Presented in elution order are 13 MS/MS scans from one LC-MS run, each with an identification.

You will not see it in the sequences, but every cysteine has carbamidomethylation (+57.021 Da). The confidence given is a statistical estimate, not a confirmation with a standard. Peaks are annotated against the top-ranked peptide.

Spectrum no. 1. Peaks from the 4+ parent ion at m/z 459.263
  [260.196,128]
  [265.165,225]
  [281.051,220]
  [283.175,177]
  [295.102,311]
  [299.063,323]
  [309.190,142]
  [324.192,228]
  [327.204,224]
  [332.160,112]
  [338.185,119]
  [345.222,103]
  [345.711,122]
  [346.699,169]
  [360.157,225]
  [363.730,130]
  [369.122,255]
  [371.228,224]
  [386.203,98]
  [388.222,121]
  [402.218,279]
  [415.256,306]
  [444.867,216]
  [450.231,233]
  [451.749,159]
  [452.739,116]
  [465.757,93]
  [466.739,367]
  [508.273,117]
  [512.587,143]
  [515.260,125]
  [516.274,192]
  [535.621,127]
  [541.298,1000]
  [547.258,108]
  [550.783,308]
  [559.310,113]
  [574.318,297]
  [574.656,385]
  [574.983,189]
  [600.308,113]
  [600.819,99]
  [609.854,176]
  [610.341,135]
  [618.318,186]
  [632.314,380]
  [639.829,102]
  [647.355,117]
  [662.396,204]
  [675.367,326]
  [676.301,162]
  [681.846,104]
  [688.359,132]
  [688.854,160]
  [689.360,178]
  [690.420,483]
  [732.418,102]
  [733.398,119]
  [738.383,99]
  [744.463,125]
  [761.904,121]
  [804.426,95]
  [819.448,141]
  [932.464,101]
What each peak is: y(6) 690.42 | y(6)^2 345.71 | y(7) +E 819.45 | y(14)^2 761.90 | y(14)^3 508.27 | y(15)^3 +V 541.30 | y(16)^3 +V 574.32 | b(14)^2 738.38 | y(12)-NH3^2 639.83 | int PAY 332.16 | y(16)^3+i 574.66
Interpretation: LVVARPGGHQEPAYLVK [good]

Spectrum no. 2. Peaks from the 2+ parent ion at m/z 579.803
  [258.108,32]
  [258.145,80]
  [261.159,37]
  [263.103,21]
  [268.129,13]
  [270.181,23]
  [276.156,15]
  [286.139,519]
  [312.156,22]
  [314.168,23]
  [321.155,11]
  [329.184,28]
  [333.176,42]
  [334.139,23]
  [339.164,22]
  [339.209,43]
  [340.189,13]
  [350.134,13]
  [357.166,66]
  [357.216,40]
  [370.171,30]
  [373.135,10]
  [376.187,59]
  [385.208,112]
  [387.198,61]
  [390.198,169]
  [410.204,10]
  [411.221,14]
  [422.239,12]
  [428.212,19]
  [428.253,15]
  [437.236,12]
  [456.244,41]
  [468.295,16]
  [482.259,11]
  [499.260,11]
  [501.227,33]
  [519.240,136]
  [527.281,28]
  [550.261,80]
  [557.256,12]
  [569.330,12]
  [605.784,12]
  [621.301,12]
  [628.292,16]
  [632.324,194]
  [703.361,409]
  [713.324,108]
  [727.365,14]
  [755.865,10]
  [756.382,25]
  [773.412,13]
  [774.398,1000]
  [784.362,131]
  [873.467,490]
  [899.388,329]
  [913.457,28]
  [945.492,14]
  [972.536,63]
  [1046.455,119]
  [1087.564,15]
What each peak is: y(2) +EK 276.16 | y(3) +G 333.18 | y(4) +G 390.20 | y(5) +E 519.24 | y(6) +L 632.32 | y(7) +A 703.36 | y(8) +A 774.40 | y(9) +V 873.47 | y(9)^2 437.24 | y(10) +V 972.54 | y(11) +D 1087.56 | b(3) +ADV 286.14 | b(4) +V 385.21 | b(5) +A 456.24 | b(6) +A 527.28 | y(5)-H2O 501.23 | y(8)-H2O 756.38 | b(3)-H2O 268.13 | a(3) 258.15 | a(4) 357.22 | a(5) 428.25 | int VVA 270.18 | int DVV 314.17 | int EGGE 373.14
Interpretation: ADVVAALEGGEK [firm]
Probably co-isolated: IFDAYYPDR (2+, m/z 580.27): b(2) 261.16 | b(3) 376.19 | y(3) 387.20 | y(4) 550.26 | y(5) 713.32 | y(6) 784.36 | y(7) 899.39 | y(8) 1046.46

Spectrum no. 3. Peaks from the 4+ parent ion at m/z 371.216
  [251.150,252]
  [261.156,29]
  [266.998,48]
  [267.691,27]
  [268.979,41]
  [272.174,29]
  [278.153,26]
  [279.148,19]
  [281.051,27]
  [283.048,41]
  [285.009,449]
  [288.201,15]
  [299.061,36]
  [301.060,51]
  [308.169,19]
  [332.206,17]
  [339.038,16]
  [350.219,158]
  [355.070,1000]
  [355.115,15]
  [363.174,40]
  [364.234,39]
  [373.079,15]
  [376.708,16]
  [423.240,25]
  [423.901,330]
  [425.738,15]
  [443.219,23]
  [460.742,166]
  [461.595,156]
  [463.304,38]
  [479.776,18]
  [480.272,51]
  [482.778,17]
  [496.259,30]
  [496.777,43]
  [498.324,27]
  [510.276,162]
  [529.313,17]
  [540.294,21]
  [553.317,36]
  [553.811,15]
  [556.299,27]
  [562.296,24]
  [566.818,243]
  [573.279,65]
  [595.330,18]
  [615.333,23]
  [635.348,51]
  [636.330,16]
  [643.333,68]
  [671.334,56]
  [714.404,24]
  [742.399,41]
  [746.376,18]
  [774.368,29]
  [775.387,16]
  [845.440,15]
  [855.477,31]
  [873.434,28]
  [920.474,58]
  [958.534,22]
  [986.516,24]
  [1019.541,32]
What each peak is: y(2) +MK 278.15 | y(8) 920.47 | y(8)^2 460.74 | y(9) +V 1019.54 | y(9)^2 510.28 | y(10)^2 +I 566.82 | y(11)^2 +H 635.35 | y(11)^3 423.90 | y(12)^3 +I 461.60 | b(3) +VIH 350.22 | b(4) +I 463.30 | b(10)^2 529.31 | y(6)-NH3 775.39 | b(3)-H2O 332.21 | int IHI 364.23
Interpretation: VIHIVGARPNFMK [firm]

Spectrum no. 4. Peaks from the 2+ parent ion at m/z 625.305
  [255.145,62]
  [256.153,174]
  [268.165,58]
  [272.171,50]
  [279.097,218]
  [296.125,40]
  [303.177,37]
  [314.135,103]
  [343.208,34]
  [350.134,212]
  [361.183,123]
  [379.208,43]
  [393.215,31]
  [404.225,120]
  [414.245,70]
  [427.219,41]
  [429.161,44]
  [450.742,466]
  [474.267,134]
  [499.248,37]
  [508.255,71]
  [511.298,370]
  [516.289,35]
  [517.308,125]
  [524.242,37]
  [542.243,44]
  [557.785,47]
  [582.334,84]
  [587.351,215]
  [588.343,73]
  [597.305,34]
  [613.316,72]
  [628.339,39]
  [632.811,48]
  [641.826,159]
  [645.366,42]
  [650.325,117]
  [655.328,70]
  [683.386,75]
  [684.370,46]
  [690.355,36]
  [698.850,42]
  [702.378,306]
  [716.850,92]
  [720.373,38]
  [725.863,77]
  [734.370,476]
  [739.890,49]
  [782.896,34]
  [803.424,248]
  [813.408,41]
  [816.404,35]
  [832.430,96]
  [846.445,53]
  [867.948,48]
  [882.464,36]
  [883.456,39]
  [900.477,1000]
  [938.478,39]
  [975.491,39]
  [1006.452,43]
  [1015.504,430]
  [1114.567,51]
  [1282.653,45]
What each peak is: y(3) +DAR 361.18 | y(4) +I 474.27 | y(5) +L 587.35 | y(6) +D 702.38 | y(7) +T 803.42 | y(8) +P 900.48 | y(8)^2 450.74 | y(9) +D 1015.50 | y(9)^2 508.26 | b(3) +AYD 350.13 | y(6)-H2O 684.37 | y(7)-H2O^2 393.22 | y(8)-H2O 882.46 | y(8)-NH3 883.46 | y(9)-H2O^2 499.25 | int YD 279.10 | int DPT-H2O 296.13 | int DPT 314.14 | int PTDL 427.22 | int DPTD 429.16 | int PTDLID 655.33
Interpretation: AYDPTDLIDAR [firm]
Probably co-isolated: GQGPETTIVHHAAPAPVAASVGVEYTAPAAPR (5+, m/z 625.33): y(2) 272.17 | y(3) 343.21 | y(4) 414.25 | y(5) 511.30 | y(6) 582.33 | y(7) 683.39 | y(8) 846.45 | y(9) 975.49

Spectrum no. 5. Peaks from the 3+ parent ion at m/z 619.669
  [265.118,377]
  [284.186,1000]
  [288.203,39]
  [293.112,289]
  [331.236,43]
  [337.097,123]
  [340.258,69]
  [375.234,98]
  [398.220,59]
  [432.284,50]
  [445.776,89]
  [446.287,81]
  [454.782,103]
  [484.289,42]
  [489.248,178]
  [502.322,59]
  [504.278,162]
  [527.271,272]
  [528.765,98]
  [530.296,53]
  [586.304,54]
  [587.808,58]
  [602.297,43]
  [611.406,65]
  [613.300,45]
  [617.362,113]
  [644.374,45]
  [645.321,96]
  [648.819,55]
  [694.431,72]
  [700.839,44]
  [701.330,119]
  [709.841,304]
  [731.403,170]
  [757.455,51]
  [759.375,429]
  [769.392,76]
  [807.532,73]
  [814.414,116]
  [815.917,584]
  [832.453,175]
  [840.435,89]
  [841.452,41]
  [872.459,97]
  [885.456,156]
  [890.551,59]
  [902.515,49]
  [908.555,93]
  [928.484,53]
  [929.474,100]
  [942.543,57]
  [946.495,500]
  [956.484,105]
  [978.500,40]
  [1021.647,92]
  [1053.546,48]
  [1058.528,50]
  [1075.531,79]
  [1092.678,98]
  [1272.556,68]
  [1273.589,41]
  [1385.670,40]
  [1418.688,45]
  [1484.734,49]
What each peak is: y(9)^2 530.30 | y(10)^2 +D 587.81 | y(11)^2 +D 645.32 | y(12) +E 1418.69 | y(12)^2 709.84 | y(13)^2 +V 759.38 | y(14)^2 +L 815.92 | y(15)^2 +L 872.46 | b(3) +LLL 340.26 | y(12)-H2O^2 700.84 | y(12)-NH3^2 701.33
Interpretation: LLLVEDDDVQRDSLVK [good]

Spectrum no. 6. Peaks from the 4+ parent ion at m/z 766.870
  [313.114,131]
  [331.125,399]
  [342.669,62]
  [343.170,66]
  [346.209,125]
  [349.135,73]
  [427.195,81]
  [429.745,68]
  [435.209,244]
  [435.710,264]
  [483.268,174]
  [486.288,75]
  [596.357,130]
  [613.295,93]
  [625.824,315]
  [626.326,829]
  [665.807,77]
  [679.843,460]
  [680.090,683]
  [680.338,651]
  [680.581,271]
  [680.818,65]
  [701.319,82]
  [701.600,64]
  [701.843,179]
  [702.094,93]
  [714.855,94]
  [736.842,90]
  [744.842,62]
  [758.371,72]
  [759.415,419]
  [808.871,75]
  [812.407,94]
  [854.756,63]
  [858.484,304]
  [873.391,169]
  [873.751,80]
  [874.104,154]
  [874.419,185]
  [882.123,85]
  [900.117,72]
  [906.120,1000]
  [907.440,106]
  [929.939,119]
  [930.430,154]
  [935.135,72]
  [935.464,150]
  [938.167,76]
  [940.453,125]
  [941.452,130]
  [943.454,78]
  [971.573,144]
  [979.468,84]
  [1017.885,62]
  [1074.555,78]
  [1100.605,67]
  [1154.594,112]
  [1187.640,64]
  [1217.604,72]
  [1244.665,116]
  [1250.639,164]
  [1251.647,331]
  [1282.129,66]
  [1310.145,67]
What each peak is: y(3) +AQK 346.21 | y(4) +H 483.27 | y(5) +L 596.36 | y(6) +Y 759.42 | y(7) +V 858.48 | y(7)^2 429.75 | y(8) +L 971.57 | y(8)^2 486.29 | y(9) +E 1100.61 | y(10) +S 1187.64 | y(11) +G 1244.67 | y(22)^2 1217.60 | y(24)^3 +GA 854.76 | y(25)^2 +G 1310.15 | y(26)^3 +P 906.12 | y(27)^3 +S 935.14 | y(27)^4 701.60 | b(4) 349.14 | b(4)-H2O 331.13 | int PGGAGS 427.20 | y(27)^3+i 935.46
Interpretation: SSSSPGGAGSNELRFEDAAGSELVYLHAQK [good]

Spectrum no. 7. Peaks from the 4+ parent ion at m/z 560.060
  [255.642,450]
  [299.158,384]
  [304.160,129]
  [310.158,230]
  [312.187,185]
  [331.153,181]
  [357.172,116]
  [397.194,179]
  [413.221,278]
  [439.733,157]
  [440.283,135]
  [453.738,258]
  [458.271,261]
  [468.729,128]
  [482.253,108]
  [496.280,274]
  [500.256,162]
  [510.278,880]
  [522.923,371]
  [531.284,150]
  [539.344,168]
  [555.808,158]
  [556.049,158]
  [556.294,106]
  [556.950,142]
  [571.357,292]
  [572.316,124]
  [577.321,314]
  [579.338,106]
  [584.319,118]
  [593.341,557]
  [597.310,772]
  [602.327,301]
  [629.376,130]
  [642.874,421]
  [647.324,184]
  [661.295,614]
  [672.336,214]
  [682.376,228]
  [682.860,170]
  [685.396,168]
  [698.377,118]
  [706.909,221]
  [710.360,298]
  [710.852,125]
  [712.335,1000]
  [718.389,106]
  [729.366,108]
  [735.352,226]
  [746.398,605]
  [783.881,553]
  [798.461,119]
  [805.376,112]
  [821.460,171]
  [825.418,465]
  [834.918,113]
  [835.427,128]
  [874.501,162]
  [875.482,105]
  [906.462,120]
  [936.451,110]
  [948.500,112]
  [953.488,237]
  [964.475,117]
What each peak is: y(3) +THR 413.22 | y(4) +P 510.28 | y(4)^2 255.64 | y(5) +S 597.31 | y(5)^2 299.16 | y(6) +D 712.34 | y(7) +L 825.42 | y(8) +Q 953.49 | y(12)^2 682.38 | b(4) 500.26 | b(5) +F 647.32 | b(6) +V 746.40 | b(7) +K 874.50 | b(10)^2 +PTL 593.34 | b(11)^2 +V 642.87 | b(12)^2 +Q 706.91 | y(8)-NH3 936.45 | y(8)-NH3^2 468.73 | b(4)-H2O 482.25 | b(6)-NH3 729.37 | parent-NH3^4 555.81 | int KPTL 440.28
Interpretation: KQGWFVKPTLVQLDSPTHR [firm]

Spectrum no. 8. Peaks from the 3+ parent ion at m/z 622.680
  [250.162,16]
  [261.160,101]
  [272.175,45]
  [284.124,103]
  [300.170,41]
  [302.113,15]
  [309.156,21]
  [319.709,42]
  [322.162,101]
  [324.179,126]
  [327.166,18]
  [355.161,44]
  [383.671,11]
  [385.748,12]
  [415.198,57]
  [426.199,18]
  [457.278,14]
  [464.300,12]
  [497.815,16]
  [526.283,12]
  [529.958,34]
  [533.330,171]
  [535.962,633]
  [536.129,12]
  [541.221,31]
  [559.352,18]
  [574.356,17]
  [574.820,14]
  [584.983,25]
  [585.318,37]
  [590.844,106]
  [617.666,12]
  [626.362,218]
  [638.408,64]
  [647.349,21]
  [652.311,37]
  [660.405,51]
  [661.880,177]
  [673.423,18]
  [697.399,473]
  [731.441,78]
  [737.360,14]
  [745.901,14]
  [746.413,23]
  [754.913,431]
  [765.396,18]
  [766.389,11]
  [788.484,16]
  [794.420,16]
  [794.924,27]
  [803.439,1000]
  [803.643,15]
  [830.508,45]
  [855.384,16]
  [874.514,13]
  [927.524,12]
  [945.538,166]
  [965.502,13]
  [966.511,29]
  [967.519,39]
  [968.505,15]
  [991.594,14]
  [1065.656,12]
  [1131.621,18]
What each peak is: y(5) 638.41 | y(5)^2 319.71 | y(9)^2 497.82 | y(10) +A 1065.66 | y(10)^2 533.33 | y(11)^2 +D 590.84 | y(12)^2 +A 626.36 | y(13)^2 +A 661.88 | y(14)^2 +A 697.40 | y(15)^2 +D 754.91 | y(16)^2 +P 803.44 | y(16)^3 535.96 | y(17)^3 +F 584.98 | b(2) +LF 261.16 | y(15)-H2O^2 745.90 | y(16)-NH3^2 794.92 | int PDA 284.12 | int PDAA 355.16 | int PDAAA 426.20 | int PPLR 464.30 | int PDAAAD 541.22 | y(17)^3+i 585.32
Interpretation: LFPDAAADATAALPPLRR [firm]
Probably co-isolated: IWDVATGTLIR (2+, m/z 622.85): b(2) 300.17 | b(3) 415.20 | y(6) 660.41 | y(7) 731.44 | y(8) 830.51 | y(9) 945.54 | y(10) 1131.62

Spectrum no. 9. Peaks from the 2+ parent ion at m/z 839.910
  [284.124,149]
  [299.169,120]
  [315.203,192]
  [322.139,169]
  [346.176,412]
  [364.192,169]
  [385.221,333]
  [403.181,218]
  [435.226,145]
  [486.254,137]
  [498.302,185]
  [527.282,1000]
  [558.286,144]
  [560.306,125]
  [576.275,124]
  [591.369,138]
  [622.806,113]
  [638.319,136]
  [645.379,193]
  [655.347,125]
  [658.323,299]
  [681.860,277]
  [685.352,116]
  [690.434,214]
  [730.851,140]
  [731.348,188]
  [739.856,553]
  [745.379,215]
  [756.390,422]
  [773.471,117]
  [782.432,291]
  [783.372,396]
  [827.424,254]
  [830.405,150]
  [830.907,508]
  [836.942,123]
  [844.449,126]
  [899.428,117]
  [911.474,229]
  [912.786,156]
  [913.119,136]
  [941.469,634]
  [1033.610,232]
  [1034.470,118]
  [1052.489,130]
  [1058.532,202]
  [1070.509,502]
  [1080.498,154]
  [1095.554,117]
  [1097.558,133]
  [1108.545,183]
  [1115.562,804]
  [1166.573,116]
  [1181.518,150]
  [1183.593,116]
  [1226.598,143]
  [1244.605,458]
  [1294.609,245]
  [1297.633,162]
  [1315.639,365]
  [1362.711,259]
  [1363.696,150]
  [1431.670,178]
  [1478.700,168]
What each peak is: y(3) +HTK 385.22 | y(4) +L 498.30 | y(5) +F 645.38 | y(6) +H 782.43 | y(7) +E 911.47 | y(8) +F 1058.53 | y(9) +G 1115.56 | y(9)^2 558.29 | y(10) +E 1244.61 | y(10)^2 622.81 | y(11) +A 1315.64 | y(11)^2 658.32 | y(12) +Y 1478.70 | y(12)^2 739.86 | y(13)^2 +S 783.37 | b(3) +LSY 364.19 | b(4) +A 435.23 | b(9) 1034.47 | b(10) +F 1181.52 | b(11) +L 1294.61 | b(12) +H 1431.67 | y(9)-H2O 1097.56 | y(10)-H2O 1226.60 | y(11)-H2O 1297.63 | y(12)-H2O^2 730.85 | y(12)-NH3^2 731.35 | b(3)-H2O 346.18 | parent-H2O^2 830.91 | int SYA 322.14
Interpretation: LSYAEGFEHFLHTK [good]
Probably co-isolated: VTGLDVNMSYAANLENATQPDAPK (3+, m/z 840.41): y(3) 315.20 | b(5) 486.25 | y(5) 527.28 | y(7) 756.39 | y(8) 827.42 | b(8) 830.41 | y(9) 941.47 | y(10) 1070.51 | b(10) 1080.50 | y(11) 1183.59

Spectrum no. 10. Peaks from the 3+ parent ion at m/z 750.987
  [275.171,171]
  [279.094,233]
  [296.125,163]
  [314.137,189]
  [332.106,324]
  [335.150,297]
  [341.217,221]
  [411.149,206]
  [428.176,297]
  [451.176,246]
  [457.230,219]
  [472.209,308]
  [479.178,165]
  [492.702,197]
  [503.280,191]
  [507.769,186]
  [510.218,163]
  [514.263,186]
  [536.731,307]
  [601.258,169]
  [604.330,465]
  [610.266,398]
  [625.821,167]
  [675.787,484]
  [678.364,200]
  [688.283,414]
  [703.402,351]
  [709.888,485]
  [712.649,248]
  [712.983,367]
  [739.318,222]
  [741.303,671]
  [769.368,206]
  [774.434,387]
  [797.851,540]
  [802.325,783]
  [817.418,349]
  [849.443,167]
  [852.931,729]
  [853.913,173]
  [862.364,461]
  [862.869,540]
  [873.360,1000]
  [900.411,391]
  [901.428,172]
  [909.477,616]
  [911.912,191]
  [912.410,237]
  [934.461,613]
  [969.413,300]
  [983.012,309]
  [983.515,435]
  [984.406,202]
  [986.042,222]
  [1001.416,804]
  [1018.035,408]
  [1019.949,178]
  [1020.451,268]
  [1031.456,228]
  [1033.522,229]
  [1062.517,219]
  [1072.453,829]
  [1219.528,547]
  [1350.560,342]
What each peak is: y(3) +GAK 275.17 | y(5) +VE 503.28 | y(6) +T 604.33 | y(7) +V 703.40 | y(8) +A 774.43 | y(9) +C 934.46 | y(10) +Q 1062.52 | b(3) +SDE 332.11 | b(4) +F 479.18
Interpretation: SDEFFDDFDAQCAVTVEGAK [good]

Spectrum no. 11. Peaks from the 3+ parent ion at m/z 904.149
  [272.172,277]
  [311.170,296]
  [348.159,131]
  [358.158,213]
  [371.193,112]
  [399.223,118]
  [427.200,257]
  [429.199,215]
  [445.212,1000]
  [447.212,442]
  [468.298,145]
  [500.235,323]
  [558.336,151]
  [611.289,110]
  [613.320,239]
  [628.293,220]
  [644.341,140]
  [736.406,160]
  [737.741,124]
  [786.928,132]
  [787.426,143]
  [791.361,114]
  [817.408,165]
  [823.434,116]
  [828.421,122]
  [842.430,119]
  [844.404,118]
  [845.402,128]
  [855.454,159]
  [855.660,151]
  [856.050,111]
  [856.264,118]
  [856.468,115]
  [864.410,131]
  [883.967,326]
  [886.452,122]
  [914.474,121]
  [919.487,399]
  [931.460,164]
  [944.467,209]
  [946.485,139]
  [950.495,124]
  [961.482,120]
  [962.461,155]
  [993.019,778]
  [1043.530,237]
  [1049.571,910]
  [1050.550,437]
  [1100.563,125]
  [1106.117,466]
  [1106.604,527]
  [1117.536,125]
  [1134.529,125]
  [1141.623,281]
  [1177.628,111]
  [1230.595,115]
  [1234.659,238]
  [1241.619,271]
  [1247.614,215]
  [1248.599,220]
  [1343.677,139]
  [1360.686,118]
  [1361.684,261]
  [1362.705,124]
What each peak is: y(6) 558.34 | y(14)^2 736.41 | y(15)^2 +T 786.93 | y(16)^2 +H 855.45 | y(17)^2 +G 883.97 | y(19)^2 +FA 993.02 | y(20)^2 +L 1049.57 | y(21)^2 +I 1106.12 | y(22)^2 +A 1141.62 | y(24)^2 +DA 1234.66 | b(3) +LED 358.16 | b(4) +A 429.20 | b(5) +A 500.24 | b(6) +I 613.32 | b(17)^2 919.49 | b(18)-NH3^2 961.48 | int DAAI 371.19 | y(15)^2+i 787.43
Interpretation: LEDAAILFAGHTPRPFTTVDVLGGGR [good]

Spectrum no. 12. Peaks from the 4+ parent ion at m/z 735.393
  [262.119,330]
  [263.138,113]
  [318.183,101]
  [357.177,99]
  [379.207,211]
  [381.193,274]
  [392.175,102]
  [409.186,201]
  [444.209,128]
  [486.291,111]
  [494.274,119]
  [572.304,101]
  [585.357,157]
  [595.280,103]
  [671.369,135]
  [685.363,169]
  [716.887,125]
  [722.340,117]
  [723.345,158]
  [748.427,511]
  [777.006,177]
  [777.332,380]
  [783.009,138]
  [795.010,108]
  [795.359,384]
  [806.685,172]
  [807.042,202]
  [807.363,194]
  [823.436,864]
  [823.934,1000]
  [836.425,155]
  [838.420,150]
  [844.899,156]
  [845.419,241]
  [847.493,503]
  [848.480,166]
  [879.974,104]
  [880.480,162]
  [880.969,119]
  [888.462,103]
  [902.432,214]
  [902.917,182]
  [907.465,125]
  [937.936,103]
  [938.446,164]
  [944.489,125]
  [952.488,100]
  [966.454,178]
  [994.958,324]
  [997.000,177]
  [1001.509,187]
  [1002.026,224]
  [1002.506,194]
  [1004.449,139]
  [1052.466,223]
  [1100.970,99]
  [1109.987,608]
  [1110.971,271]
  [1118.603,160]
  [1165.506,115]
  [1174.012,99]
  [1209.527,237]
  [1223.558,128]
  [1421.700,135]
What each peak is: y(4) 486.29 | y(5) +V 585.36 | y(6) +Y 748.43 | y(7) +V 847.49 | y(10) +GDV 1118.60 | y(15)^2 823.93 | b(6) 572.30 | b(7) +V 671.37 | b(20)^2 997.00 | b(17)-H2O^2 845.42
Interpretation: VQGTSVVVGVTQHAQESLGDVVYVELPK [good]
Probably co-isolated: GFGFIAQDDGGADVFCHHTAIQTDGFR (4+, m/z 735.58): b(3) 262.12 | y(3) 379.21 | b(4) 409.19 | y(5) 595.28 | y(6) 723.35 | y(7) 836.43 | y(8) 907.47

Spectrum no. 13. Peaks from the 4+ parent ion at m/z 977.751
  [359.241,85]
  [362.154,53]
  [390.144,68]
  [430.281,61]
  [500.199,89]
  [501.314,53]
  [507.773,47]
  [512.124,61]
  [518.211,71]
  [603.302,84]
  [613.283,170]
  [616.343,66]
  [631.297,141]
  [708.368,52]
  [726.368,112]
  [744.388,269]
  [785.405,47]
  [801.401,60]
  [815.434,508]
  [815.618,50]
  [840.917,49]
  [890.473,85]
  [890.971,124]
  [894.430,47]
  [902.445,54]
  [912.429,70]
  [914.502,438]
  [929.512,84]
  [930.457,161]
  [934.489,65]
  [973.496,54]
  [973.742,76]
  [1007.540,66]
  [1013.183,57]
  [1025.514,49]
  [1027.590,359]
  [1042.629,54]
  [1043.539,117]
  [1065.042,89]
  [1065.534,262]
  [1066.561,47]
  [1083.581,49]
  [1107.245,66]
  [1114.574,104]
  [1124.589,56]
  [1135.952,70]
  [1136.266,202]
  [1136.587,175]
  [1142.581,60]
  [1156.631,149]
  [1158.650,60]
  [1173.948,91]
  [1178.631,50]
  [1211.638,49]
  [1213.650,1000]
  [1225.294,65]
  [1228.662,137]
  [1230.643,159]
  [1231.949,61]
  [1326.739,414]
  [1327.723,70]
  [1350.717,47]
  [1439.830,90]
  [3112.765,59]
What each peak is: y(3) +LAR 359.24 | y(10) 929.51 | y(13) +ADI 1228.66 | y(14) +V 1327.72 | y(20)^2 1007.54 | y(21)^2 +D 1065.04 | y(22)^2 +V 1114.57 | y(35)^3 1211.64 | y(36)^3 +G 1230.64 | b(4) 390.14 | b(16)^2 840.92 | b(17)^2 +V 890.47 | parent-NH3^4 973.50 | b(17)^2+i 890.97 | parent-NH3^4+i 973.74
Interpretation: AM[Oxidation]GNLSALVAHELTQQVDFSPFAHVADIGGSQGALLAR [good]

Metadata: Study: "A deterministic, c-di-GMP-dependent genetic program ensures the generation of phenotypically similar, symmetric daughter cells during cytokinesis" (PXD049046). Species of origin: Myxococcus xanthus. Conditions of this sample: material: cells; treatment: biotin 100 µM and cephalexin 35 µg/ml; time: 4 h; medium: 1% CTT liquid medium; extract: streptavidin enrichment of biotinylated proteins, on-bead tryptic digest. The peptides come from proteins digested with trypsin. Tandem mass spectra were obtained on Orbitrap Exploris 480 by means of HCD fragmentation.